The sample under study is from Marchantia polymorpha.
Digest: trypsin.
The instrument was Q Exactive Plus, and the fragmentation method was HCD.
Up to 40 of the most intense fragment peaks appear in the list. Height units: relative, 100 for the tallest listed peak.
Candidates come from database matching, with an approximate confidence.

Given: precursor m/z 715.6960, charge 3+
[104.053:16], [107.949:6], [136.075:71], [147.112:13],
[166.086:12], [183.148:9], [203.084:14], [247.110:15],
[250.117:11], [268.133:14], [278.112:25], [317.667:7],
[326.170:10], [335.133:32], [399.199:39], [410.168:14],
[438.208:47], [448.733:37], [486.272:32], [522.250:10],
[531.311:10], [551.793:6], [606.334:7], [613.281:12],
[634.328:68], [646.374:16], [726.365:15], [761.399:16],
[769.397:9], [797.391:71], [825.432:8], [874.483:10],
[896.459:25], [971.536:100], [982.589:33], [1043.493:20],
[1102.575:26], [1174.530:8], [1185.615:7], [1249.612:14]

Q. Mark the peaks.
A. y1 147.112, y6 646.374, y7 761.399, y8 874.483, y9 971.536, y9^2 486.272, y10 1102.575, y10^2 551.793, y11 1249.612, b5 438.208, b6^2 268.133, b7 634.328, b7^2 317.667, b8 797.391, b8^2 399.199, b9 896.459, b9^2 448.733, b10 1043.493, b10^2 522.250, b11 1174.530, y11-64 1185.615, a7 606.334, a8 769.397, int(VM[Oxidation]) 247.110, int(PLD) 326.170, int(PLDSAE) 613.281, Imm-M 104.053, Imm-Y 136.075

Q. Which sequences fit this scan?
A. HGSGVPVYVM[Oxidation]MPLDSAELVK [99%]

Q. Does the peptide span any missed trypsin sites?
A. It has none.

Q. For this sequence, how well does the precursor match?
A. The calculated m/z equals 715.6955; accordingly, the error equals +0.7 ppm.